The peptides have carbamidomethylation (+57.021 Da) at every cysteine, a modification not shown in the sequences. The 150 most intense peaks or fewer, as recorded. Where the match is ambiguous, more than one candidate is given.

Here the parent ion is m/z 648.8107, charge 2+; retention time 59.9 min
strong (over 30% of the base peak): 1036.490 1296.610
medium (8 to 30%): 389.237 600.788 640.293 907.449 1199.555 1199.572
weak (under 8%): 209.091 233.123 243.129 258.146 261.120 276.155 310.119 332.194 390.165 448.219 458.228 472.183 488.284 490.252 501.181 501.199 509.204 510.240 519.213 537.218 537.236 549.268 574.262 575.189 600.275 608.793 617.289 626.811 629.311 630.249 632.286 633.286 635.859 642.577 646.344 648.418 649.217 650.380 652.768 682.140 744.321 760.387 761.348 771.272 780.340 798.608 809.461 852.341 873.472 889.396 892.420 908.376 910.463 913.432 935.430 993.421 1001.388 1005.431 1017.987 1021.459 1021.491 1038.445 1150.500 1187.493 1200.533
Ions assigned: y2 at 276.155 | y3 at 389.237 | y5 at 646.344 | y6 at 760.387 | y7 at 907.449 | y8 at 1036.490 | y9 at 1199.555 | y9²⁺ at 600.275 | b2 at 261.120 | b3 at 390.165 | b4 at 537.236 | b7 at 908.376 | b8 at 1021.459 | b9 at 1150.500 | y2-H2O at 258.146 | y5-NH3 at 629.311 | y8-NH3²⁺ at 510.240 | prec-NH3²⁺ at 640.293 | prec at 1296.610
First choice: PYEFNQELEK
Est. probability: 0.99
PTMs: none | Mass error: +2.7 ppm | Residues the ladder does not order: Q6-E7

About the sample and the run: The origin of the sample is Flavobacterium johnsoniae. Digestion protease: trypsin. Data acquired on timsTOF Pro.